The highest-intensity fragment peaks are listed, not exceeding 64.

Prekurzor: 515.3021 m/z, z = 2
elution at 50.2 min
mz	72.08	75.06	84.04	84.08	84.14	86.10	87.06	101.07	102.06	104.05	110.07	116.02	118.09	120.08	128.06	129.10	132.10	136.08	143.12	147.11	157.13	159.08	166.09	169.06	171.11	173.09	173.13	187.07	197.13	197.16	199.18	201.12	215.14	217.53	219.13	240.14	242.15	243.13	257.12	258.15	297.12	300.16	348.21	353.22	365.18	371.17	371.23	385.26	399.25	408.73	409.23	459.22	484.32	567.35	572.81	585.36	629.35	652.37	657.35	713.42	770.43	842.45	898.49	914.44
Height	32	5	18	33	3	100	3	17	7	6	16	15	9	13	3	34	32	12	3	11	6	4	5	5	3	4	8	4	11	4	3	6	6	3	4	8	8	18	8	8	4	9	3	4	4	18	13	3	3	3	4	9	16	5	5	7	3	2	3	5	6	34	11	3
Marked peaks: 132.10 y1 +I, 258.15 b2 +KE, 371.23 b3 +I, 484.32 b4 +L, 585.36 b5 +T, 713.42 b6 +Q, 770.43 b7 +G, 898.49 b8 +Q, 242.15 y2-H2O, 243.13 y2-NH3, 300.16 y3-NH3, 240.14 b2-H2O, 353.22 b3-H2O, 567.35 b5-H2O, 348.21 b6-H2O++, 84.04 imm(E-H2O), 84.08 imm(K-NH3), 86.10 imm(L/I), 101.07 imm(Q), 102.06 imm(E)
Best hit: KEILTQGQI (0.99)
Theoretical neutral mass: 1028.5866 Da; Mass error: +2.9 ppm; From protein: Lysine-specific demethylase 9 (RSBN1, Q5VWQ0); Residues: 290-298; Organism: Homo sapiens; Measured neutral mass: 1028.590 Da

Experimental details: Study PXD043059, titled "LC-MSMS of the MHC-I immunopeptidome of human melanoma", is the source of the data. This one is from Homo sapiens. Protease treatment was omitted before the peptides were measured. Measured on orbitrap.